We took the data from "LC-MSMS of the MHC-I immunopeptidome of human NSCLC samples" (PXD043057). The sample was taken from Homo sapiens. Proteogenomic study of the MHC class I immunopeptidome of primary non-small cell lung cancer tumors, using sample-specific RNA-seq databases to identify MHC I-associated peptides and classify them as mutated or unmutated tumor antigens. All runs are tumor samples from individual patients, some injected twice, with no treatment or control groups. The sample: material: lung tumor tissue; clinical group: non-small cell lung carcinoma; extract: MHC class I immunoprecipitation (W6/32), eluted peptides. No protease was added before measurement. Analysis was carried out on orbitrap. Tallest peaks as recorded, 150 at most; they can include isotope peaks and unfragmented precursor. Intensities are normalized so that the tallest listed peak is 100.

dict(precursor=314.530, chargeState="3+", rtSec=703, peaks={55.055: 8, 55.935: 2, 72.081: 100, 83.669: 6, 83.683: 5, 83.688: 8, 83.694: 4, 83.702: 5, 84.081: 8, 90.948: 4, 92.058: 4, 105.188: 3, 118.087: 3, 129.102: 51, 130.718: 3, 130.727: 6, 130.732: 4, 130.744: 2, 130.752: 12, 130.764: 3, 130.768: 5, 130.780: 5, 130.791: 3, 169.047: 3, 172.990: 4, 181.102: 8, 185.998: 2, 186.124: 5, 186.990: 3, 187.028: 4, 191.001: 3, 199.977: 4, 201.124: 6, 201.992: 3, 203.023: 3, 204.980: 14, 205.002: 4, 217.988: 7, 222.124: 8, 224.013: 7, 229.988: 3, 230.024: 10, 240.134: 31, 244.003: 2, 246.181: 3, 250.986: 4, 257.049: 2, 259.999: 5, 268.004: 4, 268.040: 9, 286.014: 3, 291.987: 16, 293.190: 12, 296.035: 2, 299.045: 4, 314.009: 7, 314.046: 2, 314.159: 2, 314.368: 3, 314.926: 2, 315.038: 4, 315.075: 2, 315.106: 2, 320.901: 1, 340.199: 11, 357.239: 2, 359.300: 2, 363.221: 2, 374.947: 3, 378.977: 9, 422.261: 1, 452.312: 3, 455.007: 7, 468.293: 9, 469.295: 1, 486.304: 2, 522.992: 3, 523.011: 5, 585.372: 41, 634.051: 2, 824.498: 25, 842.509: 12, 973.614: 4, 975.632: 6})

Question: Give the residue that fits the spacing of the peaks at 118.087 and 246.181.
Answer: Observed difference: 128.094. Matching residue: lysine (K). Residue mass: 128.095.

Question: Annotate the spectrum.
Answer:
  118.087 y1
  246.181 y2
  585.372 y6
  293.190 y6++
  357.239 y7++
  842.509 y8
  824.498 b8
  201.124 a2
  340.199 internal-KPGG
  468.293 internal-PGGKK
  72.081 Imm-V
  84.081 Imm-K-NH3
  469.295 internal-PGGKK 13C

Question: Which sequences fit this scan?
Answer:
#1 VEKPGGKKV (very likely, 95%)

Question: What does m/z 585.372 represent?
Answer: The ion observed at m/z 585.372 is y6. It represents the last 6 residues (PGGKKV), charge 1+.